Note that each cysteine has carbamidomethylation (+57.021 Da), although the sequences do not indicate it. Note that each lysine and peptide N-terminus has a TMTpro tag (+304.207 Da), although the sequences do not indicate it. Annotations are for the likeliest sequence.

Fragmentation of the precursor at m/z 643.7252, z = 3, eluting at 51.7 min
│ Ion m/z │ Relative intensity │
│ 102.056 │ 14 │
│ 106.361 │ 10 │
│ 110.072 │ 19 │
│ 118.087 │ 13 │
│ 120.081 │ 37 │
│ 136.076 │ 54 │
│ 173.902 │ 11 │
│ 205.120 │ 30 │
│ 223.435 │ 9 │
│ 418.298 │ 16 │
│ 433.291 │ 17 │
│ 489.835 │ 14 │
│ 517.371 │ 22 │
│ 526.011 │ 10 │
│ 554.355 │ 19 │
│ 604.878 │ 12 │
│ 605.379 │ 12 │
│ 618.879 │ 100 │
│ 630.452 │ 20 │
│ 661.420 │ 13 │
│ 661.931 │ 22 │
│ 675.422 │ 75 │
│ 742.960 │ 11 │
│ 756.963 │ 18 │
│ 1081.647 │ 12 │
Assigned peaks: 118.087: y1, 205.120: y2, 433.291: b2^2, 489.835: b3^2, 554.355: b4^2, 618.879: b5^2, 675.422: b6^2, 102.056: E immonium, 136.076: Y immonium
Match: KQIEELYLVSV
Assignment confidence: high, 99%
Other candidates: nothing close
Mods: only the fixed ones | Elemental formula: C77[13C]14H151N15[15N]4O25 | Precursor mass error: +3.0 ppm | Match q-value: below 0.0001 | Protein: Long-chain-fatty-acid--CoA ligase 6 (Acsl6, Q91WC3) | Species: Mus musculus | Neutral mass: 1928.154 Da

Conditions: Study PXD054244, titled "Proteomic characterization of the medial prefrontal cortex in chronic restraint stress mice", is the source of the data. The sample was obtained from Mus musculus. Sample details: material: medial prefrontal cortex. Protease: trypsin. MS/MS acquired on Orbitrap Fusion Lumos.